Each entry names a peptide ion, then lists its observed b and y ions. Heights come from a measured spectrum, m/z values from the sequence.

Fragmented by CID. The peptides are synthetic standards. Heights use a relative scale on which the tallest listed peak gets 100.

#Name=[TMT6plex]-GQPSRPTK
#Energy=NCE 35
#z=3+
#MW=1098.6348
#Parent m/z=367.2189
peak,m/z,abundance,label
1,147.113,12,y1
2,173.110,1,y3++
3,248.160,35,y2
4,251.161,3,y4++
5,287.192,15,b1
6,294.677,7,y5++
7,343.203,49,y6++
8,345.213,40,y3
9,378.222,28,b5++
10,407.233,14,y7++
11,415.250,52,b2
12,426.748,75,b6++
13,477.272,100,b7++
14,501.314,12,y4
15,512.303,2,b3
16,588.346,7,y5
17,599.335,1,b4
18,685.399,8,y6
END

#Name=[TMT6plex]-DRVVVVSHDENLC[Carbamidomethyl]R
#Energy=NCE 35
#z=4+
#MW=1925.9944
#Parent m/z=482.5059
peak,m/z,abundance,label
1,175.119,5,y1
2,251.153,10,b2++
3,335.150,17,y2
4,345.197,10,b1
5,350.221,3,b4++
6,377.173,3,y9+++
7,399.755,7,b5++
8,403.677,8,y6++
9,412.901,2,b9+++
10,448.234,22,y3
11,449.290,22,b6++
12,455.916,100,b10+++
13,472.206,7,y7++
14,476.242,3,y12+++
15,492.806,75,b7++
16,493.930,54,b11+++
17,515.722,3,y8++
18,528.275,20,y13+++
19,531.625,15,b12+++
20,561.335,34,b8++
21,562.277,66,y4
22,565.256,5,y9++
23,584.968,8,b13+++
24,600.367,3,b3
25,614.791,7,y10++
26,618.849,14,b9++
27,664.325,2,y11++
28,683.370,3,b10++
29,691.319,31,y5
30,713.859,5,y12++
31,740.391,3,b11++
32,798.503,2,b5
33,806.346,25,y6
34,984.604,3,b7
END

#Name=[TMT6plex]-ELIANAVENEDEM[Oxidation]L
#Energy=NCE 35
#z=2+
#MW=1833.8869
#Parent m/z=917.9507
peak,m/z,abundance,label
1,279.137,5,y2
2,359.213,5,b1
3,408.180,3,y3
4,472.297,14,b2
5,523.207,6,y4
6,585.381,39,b3
7,652.249,6,y5
8,656.418,29,b4
9,766.292,30,y6
10,770.461,26,b5
11,841.498,40,b6
12,895.335,52,y7
13,940.567,100,b7
14,994.403,20,y8
15,1065.440,9,y9
16,1069.609,58,b8
17,1179.483,18,y10
18,1183.652,17,b9
19,1250.521,21,y11
20,1312.695,28,b10
21,1363.605,5,y12
22,1427.722,9,b11
23,1476.689,3,y13
24,1556.764,18,b12
END

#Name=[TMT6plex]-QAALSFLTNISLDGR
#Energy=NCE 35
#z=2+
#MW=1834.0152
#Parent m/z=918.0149
peak,m/z,abundance,label
1,347.167,4,y3
2,358.229,51,b1
3,429.266,51,b2
4,460.251,3,y4
5,500.303,75,b3
6,547.283,22,y5
7,613.387,63,b4
8,660.367,12,y6
9,700.419,46,b5
10,703.886,1,y13++
11,739.404,3,y14++
12,774.410,21,y7
13,847.488,30,b6
14,875.458,51,y8
15,960.572,37,b7
16,988.542,34,y9
17,1061.619,25,b8
18,1135.611,41,y10
19,1175.662,24,b9
20,1222.643,100,y11
21,1288.746,43,b10
22,1335.727,58,y12
23,1375.778,11,b11
24,1406.764,47,y13
25,1477.801,70,y14
26,1488.862,4,b12
27,1603.889,99,b13
28,1660.911,9,b14
END

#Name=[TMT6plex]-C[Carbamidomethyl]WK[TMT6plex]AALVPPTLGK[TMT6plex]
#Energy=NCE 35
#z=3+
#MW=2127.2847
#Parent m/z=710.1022
peak,m/z,abundance,label
1,372.744,4,y5++
2,376.276,3,y1
3,421.271,39,y6++
4,433.297,9,y2
5,467.273,2,b3++
6,502.791,2,b4++
7,538.310,14,b5++
8,546.381,7,y3
9,594.852,64,b6++
10,644.386,100,b7++
11,647.429,9,y4
12,692.912,3,b8++
13,744.482,13,y5
14,841.534,80,y6
15,848.505,2,b11++
16,933.538,1,b3
17,940.603,6,y7
18,1053.687,1,y8
19,1075.612,1,b5
20,1188.696,3,b6
21,1287.765,23,b7
END

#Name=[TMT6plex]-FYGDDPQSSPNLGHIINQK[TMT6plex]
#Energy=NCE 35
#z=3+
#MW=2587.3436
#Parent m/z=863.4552
peak,m/z,abundance,label
1,376.276,15,y1
2,377.239,6,b1
3,491.306,6,y6++
4,504.334,6,y2
5,519.817,5,y7++
6,540.302,2,b2
7,576.359,4,y8++
8,597.323,2,b3
9,618.377,20,y3
10,633.380,4,y9++
11,681.906,24,y10++
12,712.350,21,b4
13,725.422,8,y11++
14,731.461,42,y4
15,768.938,11,y12++
16,827.377,100,b5
17,832.968,9,y13++
18,844.545,26,y5
19,872.910,32,b14++
20,881.494,59,y14++
21,924.430,2,b6
22,929.452,25,b15++
23,939.008,7,y15++
24,981.604,9,y6
25,985.994,12,b16++
26,996.521,2,y16++
27,1025.032,4,y17++
28,1038.626,20,y7
29,1043.016,5,b17++
30,1052.489,9,b7
31,1106.563,8,y18++
32,1139.521,6,b8
33,1151.710,4,y8
34,1226.553,12,b9
35,1265.753,2,y9
36,1362.806,8,y10
37,1437.648,2,b11
38,1550.732,5,b12
39,1607.754,5,b13
END

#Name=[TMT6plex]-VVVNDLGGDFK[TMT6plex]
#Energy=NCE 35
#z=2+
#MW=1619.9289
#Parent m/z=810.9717
peak,m/z,abundance,label
1,329.239,28,b1
2,376.276,14,y1
3,428.307,31,b2
4,523.344,82,y2
5,527.375,22,b3
6,638.371,6,y3
7,641.418,16,b4
8,646.856,2,y10++
9,695.393,11,y4
10,752.414,35,y5
11,756.445,100,b5
12,865.498,94,y6
13,869.529,19,b6
14,926.551,8,b7
15,980.525,20,y7
16,983.572,3,b8
17,1094.568,30,y8
18,1098.599,57,b9
19,1193.636,26,y9
20,1245.668,8,b10
21,1292.705,31,y10
END

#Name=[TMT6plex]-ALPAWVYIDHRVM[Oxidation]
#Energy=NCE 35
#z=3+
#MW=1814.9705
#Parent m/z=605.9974
peak,m/z,abundance,label
1,211.115,1,y3++
2,265.122,5,y2
3,279.644,17,y4++
4,301.207,5,b1
5,337.158,9,y5++
6,393.700,15,y6++
7,414.291,24,b2
8,421.223,16,y3
9,475.232,54,y7++
10,524.766,33,y8++
11,558.282,97,y4
12,582.381,92,b4
13,617.805,8,y9++
14,653.324,3,y10++
15,673.309,53,y5
16,698.385,12,b10++
17,701.850,5,y11++
18,758.392,1,y12++
19,768.461,100,b5
20,776.435,24,b11++
21,786.393,46,y6
22,825.970,18,b12++
23,867.529,56,b6
24,949.456,50,y7
25,1030.592,11,b7
26,1048.524,4,y8
27,1143.676,2,b8
28,1258.703,6,b9
END

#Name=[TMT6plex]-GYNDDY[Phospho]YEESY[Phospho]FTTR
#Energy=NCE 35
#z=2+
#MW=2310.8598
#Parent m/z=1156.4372
peak,m/z,abundance,label
1,377.214,13,y3
2,450.255,15,b2
3,492.197,1,y7++
4,524.283,18,y4
5,556.718,5,y8++
6,564.298,22,b3
7,638.250,6,y9++
8,679.325,80,b4
9,759.765,6,y10++
10,767.312,17,y5
11,794.352,100,b5
12,817.278,5,y11++
13,854.344,67,y6
14,874.792,26,y12++
15,931.813,21,y13++
16,983.387,13,y7
17,1013.345,9,y14++
18,1037.381,25,b6
19,1112.430,87,y8
20,1200.445,17,b7
21,1275.493,44,y9
22,1329.487,46,b8
23,1458.530,39,b9
24,1518.523,65,y10
25,1545.562,9,b10
26,1633.550,55,y11
27,1748.576,7,y12
28,1788.592,3,b11
29,1862.619,10,y13
30,1935.660,23,b12
END

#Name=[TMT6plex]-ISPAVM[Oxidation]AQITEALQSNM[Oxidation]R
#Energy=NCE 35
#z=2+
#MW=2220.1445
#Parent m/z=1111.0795
peak,m/z,abundance,label
1,430.286,100,b2
2,598.376,50,b4
3,697.445,100,b5
4,835.409,50,y7
5,1043.576,50,b8
6,1065.499,100,y9
7,1386.750,50,b11
END

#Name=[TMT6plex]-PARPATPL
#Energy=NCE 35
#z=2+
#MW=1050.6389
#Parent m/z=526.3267
peak,m/z,abundance,label
1,229.155,100,y2
2,326.211,4,b4++
3,330.202,12,y3
4,361.729,15,b5++
5,363.219,2,y7++
6,398.260,60,b2
7,401.239,1,y4
8,412.253,57,b6++
9,460.779,57,b7++
10,498.292,20,y5
11,554.361,27,b3
12,651.414,2,b4
13,654.393,7,y6
14,722.451,9,b5
15,725.430,14,y7
16,823.499,78,b6
END

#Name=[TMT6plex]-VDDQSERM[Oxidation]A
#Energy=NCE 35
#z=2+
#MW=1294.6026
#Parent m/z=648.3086
peak,m/z,abundance,label
1,444.266,38,b2
2,530.267,38,b7++
3,559.292,100,b3
4,603.785,25,b8++
5,609.266,12,y5
6,737.325,38,y6
7,852.352,25,y7
8,903.426,25,b6
END

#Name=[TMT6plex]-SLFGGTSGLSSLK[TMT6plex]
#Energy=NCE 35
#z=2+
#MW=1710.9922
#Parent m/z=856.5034
peak,m/z,abundance,label
1,317.202,33,b1
2,376.276,58,y1
3,430.286,56,b2
4,489.360,22,y2
5,576.392,39,y3
6,577.355,75,b3
7,634.376,33,b4
8,641.864,17,y11++
9,663.424,64,y4
10,691.398,25,b5
11,776.508,14,y5
12,792.445,39,b6
13,833.529,47,y6
14,879.477,19,b7
15,920.561,42,y7
16,936.499,22,b8
17,1021.609,31,y8
18,1049.583,39,b9
19,1078.631,39,y9
20,1135.652,100,y10
21,1136.615,69,b10
22,1223.647,19,b11
23,1282.720,72,y11
24,1336.731,22,b12
25,1395.804,25,y12
END

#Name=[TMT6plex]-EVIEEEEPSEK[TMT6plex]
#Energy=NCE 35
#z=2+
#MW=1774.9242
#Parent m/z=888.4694
peak,m/z,abundance,label
1,359.213,21,b1
2,376.276,17,y1
3,458.281,23,b2
4,505.318,5,y2
5,571.365,18,b3
6,592.350,3,y3
7,689.403,100,y4
8,700.408,32,b4
9,818.446,21,y5
10,829.450,28,b5
11,947.488,20,y6
12,958.493,36,b6
13,1076.531,32,y7
14,1087.536,72,b7
15,1184.588,3,b8
16,1205.573,28,y8
17,1271.620,3,b9
18,1318.658,24,y9
19,1400.663,12,b10
20,1417.726,16,y10
END